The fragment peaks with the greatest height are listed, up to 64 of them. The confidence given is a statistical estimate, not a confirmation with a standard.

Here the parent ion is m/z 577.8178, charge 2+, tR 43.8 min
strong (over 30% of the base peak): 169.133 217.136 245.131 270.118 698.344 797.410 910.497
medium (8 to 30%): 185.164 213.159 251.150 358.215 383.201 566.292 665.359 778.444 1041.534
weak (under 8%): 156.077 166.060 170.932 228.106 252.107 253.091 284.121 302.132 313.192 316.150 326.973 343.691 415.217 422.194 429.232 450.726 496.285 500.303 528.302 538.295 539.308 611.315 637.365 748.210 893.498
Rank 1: LMLVSDILHN, probability 85% or LMLVSDIIHN, probability 10%
Precursor error: +3.9 ppm; Backbone bonds with an ion: 8 of 9; Precursor neutral mass: 1153.621 Da; Order taken from the database: H9-N10
Fragment annotation, assuming the first: 270.118 (y2); 383.201 (y3); 496.285 (y4); 611.315 (y5); 698.344 (y6); 797.410 (y7); 910.497 (y8); 1041.534 (y9); 245.131 (b2); 358.215 (b3); 252.107 (y2-H2O); 253.091 (y2-NH3); 217.136 (a2); 185.164 (int LV-CO); 213.159 (int LV); 251.150 (int LH); 284.121 (int VSD-H2O); 302.132 (int VSD); 316.150 (int SDI); 415.217 (int LVSD); 429.232 (int SDIL)

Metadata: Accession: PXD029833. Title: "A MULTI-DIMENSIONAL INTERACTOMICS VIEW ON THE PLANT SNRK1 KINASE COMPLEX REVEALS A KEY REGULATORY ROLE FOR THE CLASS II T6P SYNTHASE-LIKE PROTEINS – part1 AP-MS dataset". This one is from Arabidopsis thaliana. enzyme=trypsin.